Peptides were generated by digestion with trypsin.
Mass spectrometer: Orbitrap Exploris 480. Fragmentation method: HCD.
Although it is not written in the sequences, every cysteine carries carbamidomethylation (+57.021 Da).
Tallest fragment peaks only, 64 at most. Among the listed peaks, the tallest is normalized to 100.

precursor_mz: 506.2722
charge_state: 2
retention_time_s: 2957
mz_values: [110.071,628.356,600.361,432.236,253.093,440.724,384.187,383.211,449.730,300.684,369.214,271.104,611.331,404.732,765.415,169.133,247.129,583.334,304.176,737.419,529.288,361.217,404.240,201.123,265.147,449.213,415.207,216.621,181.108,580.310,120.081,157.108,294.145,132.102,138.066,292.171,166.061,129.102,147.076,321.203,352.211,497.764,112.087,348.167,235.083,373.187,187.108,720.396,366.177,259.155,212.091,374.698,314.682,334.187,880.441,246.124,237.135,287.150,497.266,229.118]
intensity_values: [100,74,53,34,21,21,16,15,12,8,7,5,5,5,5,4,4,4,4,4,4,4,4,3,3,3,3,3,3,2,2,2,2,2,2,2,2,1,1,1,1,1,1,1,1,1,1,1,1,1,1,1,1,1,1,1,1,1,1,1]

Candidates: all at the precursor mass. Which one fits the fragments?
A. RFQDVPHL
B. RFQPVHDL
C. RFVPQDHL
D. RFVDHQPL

The answer is B.

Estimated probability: 99%
Explained peaks: 110.071 = imm H, 628.356 = b5, 600.361 = a5, 432.236 = b3, 253.093 = HD internal, 440.724 = b7 2+, 384.187 = y3, 383.211 = b6 2+, 611.331 = b5-NH3, 765.415 = b6, 247.129 = y2, 304.176 = b2, 737.419 = a6, 529.288 = b4, 404.240 = a3, 265.147 = b4 2+, 449.213 = PVHD internal, 415.207 = b3-NH3, 580.310 = y5, 120.081 = imm F, 132.102 = y1, 497.764 = precursor-NH3 2+, 112.087 = imm R-NH3, 373.187 = FQP internal, 366.177 = y3-H2O, 374.698 = b6-NH3 2+, 314.682 = b5 2+, 334.187 = PVH internal, 880.441 = b7, 237.135 = VH internal, 287.150 = b2-NH3, 497.266 = precursor-H2O 2+, 229.118 = y2-H2O